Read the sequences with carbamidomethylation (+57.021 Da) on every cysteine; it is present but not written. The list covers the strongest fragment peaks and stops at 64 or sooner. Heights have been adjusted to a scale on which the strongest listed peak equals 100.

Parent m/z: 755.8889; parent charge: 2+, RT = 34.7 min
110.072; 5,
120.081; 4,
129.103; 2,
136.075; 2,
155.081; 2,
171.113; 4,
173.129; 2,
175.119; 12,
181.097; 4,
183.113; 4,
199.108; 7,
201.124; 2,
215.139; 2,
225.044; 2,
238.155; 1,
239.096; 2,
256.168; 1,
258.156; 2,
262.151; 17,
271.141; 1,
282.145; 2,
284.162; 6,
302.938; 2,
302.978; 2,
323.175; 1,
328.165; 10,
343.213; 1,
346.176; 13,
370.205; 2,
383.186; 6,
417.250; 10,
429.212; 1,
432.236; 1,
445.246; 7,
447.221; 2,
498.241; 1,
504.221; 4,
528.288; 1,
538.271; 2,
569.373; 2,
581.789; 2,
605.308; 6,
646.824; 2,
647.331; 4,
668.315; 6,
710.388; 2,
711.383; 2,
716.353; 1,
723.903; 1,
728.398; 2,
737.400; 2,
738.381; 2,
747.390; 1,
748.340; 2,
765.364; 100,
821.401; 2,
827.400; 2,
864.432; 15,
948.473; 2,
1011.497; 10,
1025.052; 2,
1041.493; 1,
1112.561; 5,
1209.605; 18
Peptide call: LSTPTFVPGPHDSR [99%]
Molecular formula: C67H103N19O21 | Calculated mass: 1509.7576 Da | Mass error: +3.7 ppm | Explained intensity: 79% | Bond coverage: 9 of 13 | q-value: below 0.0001 | Organism: Frankia alni | Order not fixed by the main ion series: L1-S2, G9-D12
Assignments: imm H = 110.072, imm F = 120.081, internal PG = 155.081, internal TP-CO = 171.113, a2 = 173.129, y1 = 175.119, internal TP-H2O = 181.097, b2-H2O = 183.113, internal TP = 199.108, b2 = 201.124, y2 = 262.151, b3-H2O = 284.162, internal PTF-H2O = 328.165, internal PTF = 346.176, y7++ = 383.186, internal PTFV = 445.246, internal TPTF = 447.221, internal PGPHD = 504.221, y11++ = 605.308, y12-H2O++ = 646.824, y6 = 668.315, b7-H2O = 728.398, y7-NH3 = 748.340, y7 = 765.364, y8 = 864.432, y9 = 1011.497, y10 = 1112.561, y11 = 1209.605

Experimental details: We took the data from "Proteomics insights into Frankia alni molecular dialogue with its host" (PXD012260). Origin (species): Frankia alni ACN14a. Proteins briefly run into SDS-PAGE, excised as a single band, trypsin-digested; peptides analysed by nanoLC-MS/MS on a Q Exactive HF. enzyme=trypsin.